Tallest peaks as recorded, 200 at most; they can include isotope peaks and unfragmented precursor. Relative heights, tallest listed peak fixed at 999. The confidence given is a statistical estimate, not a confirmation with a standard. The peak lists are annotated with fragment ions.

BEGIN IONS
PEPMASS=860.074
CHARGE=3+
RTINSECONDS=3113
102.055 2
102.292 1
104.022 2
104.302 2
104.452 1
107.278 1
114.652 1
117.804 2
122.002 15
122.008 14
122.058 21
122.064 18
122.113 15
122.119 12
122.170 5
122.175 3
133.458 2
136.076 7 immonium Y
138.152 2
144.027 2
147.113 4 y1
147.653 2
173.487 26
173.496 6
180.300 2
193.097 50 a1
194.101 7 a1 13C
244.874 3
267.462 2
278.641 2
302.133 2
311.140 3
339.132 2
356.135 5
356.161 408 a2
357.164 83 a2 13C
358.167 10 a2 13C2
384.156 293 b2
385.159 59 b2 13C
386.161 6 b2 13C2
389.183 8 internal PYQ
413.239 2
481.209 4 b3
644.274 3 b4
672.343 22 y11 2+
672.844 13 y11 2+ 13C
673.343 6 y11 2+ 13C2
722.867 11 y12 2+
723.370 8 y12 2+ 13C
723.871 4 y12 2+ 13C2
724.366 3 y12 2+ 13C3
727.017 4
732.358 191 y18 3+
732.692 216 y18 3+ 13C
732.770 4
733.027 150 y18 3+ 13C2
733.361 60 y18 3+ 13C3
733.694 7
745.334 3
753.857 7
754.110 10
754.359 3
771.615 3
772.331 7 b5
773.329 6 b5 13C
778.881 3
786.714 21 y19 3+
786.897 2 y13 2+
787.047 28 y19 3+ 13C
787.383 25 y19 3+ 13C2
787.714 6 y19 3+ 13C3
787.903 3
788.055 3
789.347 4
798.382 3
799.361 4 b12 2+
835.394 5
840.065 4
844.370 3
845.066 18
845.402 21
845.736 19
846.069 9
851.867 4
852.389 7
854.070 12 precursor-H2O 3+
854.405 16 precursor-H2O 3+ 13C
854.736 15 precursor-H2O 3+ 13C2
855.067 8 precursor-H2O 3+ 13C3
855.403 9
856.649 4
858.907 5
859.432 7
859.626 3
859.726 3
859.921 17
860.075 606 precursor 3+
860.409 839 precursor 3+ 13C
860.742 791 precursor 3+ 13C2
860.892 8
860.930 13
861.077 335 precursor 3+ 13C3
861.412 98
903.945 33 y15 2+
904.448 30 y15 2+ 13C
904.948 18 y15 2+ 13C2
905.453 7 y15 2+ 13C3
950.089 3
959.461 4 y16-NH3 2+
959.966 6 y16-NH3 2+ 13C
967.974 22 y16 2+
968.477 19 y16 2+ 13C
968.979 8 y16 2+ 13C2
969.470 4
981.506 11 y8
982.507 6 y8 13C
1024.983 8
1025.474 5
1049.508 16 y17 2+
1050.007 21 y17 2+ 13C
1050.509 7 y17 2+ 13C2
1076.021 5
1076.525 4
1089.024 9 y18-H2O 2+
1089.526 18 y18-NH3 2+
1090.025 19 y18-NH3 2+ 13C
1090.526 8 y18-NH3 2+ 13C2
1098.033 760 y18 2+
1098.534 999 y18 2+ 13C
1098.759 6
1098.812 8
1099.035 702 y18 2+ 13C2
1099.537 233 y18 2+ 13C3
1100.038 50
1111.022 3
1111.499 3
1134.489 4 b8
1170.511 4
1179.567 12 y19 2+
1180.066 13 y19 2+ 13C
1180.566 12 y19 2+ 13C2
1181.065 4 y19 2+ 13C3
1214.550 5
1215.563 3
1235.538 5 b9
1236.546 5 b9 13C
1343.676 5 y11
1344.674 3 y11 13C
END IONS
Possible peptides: {"(cam)-YYPYQSFQTPQHPSFLFQDK": "doubtful, 35%"}

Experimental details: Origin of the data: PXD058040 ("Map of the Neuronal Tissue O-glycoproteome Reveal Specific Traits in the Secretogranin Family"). Sample: Homo sapiens. Conditions of this sample: strain: SH-SY5Y; material: conditioned culture medium (secretome); genotype: wild type; medium: serum-free RPMI. Cleavage enzyme: trypsin. Fragment spectra were generated by HCD and measured on Orbitrap Fusion.